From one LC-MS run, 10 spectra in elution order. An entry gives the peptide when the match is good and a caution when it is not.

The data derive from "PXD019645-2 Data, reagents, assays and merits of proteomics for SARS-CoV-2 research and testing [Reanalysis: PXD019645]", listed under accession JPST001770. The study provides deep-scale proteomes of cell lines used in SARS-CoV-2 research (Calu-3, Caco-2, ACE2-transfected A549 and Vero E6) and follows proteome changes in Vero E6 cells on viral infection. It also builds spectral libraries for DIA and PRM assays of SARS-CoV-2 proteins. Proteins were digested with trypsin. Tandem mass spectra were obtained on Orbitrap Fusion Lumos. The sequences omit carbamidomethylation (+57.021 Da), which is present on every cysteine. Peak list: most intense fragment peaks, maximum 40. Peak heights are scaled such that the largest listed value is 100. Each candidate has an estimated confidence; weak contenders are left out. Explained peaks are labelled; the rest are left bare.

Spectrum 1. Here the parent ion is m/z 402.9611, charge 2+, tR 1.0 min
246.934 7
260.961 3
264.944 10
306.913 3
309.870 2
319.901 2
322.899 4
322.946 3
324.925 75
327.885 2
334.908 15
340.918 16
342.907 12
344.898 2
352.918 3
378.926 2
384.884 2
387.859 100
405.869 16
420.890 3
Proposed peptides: no peptide assigned

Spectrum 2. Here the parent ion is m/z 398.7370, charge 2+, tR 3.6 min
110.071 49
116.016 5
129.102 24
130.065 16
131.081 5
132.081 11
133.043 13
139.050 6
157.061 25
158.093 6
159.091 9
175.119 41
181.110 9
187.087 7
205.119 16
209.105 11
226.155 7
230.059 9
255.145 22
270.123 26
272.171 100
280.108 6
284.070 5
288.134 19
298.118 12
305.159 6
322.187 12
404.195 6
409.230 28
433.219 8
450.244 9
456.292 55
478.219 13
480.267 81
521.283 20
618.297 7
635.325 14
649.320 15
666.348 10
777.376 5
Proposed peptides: unidentified

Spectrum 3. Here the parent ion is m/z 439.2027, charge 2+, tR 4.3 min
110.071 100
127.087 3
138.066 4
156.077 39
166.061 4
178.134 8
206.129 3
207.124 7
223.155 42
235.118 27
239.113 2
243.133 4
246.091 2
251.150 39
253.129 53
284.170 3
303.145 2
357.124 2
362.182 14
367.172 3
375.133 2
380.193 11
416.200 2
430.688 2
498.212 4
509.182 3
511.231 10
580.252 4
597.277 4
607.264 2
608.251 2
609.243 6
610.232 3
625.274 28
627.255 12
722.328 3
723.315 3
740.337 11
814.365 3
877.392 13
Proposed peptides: no reliable match

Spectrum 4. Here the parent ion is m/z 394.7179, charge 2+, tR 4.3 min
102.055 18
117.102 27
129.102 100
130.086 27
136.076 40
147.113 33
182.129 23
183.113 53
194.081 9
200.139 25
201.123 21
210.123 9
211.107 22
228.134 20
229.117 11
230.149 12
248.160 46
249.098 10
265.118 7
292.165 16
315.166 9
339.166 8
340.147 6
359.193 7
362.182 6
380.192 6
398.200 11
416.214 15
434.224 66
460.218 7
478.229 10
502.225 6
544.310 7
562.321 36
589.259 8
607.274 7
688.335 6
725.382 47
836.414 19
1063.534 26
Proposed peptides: not identified

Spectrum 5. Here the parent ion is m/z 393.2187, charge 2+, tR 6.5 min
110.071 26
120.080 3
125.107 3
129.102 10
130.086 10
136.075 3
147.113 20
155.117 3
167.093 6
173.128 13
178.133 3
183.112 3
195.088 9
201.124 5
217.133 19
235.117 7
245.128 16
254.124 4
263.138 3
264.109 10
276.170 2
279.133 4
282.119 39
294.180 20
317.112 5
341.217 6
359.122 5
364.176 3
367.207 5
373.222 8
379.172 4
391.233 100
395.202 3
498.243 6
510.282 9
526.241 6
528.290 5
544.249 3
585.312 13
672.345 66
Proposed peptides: unassigned

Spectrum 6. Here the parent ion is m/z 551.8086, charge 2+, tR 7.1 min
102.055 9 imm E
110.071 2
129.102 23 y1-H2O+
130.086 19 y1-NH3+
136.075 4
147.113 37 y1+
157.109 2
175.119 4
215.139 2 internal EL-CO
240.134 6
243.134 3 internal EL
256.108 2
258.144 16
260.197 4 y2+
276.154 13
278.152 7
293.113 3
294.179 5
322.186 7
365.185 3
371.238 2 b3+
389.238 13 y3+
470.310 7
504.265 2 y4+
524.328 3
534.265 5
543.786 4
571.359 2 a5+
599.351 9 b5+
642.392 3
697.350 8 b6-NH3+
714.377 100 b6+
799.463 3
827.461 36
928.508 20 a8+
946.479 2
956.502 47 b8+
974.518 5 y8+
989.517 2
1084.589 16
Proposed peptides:
  KNKIDDELK [0.90]
  LSRELLDEK [0.05]
More than one peptide fits the precursor and some of the fragments.
Calculated mass: 1101.6030 Da
Precursor error: -0.3 ppm

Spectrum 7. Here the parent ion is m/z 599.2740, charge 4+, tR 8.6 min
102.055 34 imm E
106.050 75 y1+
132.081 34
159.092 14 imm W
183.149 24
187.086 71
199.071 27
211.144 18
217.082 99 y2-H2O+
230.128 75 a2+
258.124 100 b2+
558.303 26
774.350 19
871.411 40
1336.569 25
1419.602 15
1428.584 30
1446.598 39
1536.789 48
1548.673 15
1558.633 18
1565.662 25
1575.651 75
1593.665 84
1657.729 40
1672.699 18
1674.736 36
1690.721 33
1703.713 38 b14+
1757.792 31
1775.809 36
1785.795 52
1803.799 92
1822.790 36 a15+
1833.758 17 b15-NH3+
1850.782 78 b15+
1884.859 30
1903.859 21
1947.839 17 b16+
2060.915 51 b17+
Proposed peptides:
  AWEQGQDHDKENQHFPLVES [0.90]
Calculated mass: 2393.0673 Da
Precursor error: -0.1 ppm

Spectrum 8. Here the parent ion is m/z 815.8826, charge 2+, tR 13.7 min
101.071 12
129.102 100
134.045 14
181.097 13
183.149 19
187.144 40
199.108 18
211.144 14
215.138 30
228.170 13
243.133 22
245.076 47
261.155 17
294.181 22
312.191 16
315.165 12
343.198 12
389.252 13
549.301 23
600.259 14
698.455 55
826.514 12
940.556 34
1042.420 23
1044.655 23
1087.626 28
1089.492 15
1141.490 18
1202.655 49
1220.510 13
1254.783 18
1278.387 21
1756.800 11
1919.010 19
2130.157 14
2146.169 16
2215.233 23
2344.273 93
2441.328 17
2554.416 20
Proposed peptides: not identified

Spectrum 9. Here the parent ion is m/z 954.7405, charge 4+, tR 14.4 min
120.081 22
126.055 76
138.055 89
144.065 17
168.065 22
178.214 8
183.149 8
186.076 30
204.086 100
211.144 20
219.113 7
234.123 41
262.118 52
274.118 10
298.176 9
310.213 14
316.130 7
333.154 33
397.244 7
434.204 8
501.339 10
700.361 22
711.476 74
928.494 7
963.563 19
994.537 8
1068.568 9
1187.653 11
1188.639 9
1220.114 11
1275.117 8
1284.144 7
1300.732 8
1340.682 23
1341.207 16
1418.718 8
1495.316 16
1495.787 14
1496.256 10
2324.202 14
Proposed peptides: unknown

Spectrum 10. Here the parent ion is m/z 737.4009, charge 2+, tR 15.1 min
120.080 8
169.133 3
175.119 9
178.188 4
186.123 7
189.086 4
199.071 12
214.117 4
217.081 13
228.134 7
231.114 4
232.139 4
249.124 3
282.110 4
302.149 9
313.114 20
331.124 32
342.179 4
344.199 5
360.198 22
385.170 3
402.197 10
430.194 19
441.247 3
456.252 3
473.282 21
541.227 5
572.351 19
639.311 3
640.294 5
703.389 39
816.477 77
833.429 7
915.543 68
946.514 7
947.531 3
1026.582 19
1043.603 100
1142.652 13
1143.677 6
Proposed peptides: none found